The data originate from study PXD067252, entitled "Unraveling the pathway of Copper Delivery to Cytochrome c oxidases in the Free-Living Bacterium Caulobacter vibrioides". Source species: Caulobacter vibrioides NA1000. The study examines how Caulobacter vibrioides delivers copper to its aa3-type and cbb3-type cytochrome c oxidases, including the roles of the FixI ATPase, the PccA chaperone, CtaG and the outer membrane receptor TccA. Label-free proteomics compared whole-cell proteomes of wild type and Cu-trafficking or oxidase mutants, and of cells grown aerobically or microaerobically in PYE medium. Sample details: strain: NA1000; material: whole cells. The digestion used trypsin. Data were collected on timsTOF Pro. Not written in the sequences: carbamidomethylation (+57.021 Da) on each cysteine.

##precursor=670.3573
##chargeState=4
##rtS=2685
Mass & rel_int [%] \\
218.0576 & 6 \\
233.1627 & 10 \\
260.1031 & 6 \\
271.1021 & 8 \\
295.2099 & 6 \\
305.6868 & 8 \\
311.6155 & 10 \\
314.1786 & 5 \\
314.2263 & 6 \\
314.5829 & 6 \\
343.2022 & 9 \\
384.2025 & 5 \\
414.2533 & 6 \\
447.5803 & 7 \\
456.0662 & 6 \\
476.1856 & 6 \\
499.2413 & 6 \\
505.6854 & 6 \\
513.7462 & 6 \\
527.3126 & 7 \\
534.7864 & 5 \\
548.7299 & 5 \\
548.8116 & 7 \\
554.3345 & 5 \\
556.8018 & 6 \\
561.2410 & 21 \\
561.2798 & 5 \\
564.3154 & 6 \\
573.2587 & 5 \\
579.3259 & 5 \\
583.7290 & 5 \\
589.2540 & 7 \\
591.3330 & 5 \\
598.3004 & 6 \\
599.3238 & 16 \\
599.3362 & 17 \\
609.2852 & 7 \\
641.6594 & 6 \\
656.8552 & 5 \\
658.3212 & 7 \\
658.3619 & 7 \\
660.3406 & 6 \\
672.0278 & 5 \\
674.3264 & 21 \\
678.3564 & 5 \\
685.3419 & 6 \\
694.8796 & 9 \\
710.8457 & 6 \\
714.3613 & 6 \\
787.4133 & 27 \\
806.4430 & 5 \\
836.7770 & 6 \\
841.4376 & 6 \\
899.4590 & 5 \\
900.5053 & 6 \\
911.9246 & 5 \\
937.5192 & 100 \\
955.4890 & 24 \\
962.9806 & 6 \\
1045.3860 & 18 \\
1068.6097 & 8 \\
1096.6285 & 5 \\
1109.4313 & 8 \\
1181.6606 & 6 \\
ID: AGVAGDKVEQIIMGCVLPAGLGQAPAR
Probability: 90%
Alternatives: n/a
PTMs: only the fixed ones
Theoretical neutral mass: 2677.4044 Da
Mass error: -1.6 ppm
Bond coverage: 8 of 26
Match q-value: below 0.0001
Neutral mass: 2677.400 Da
Ion assignments: 343.20 y3, 414.25 y4, 937.52 y10, 599.32 b7, 955.49 b10, 534.79 b11(2+), 1181.66 b12, 591.33 b12(2+), 656.86 b13(2+)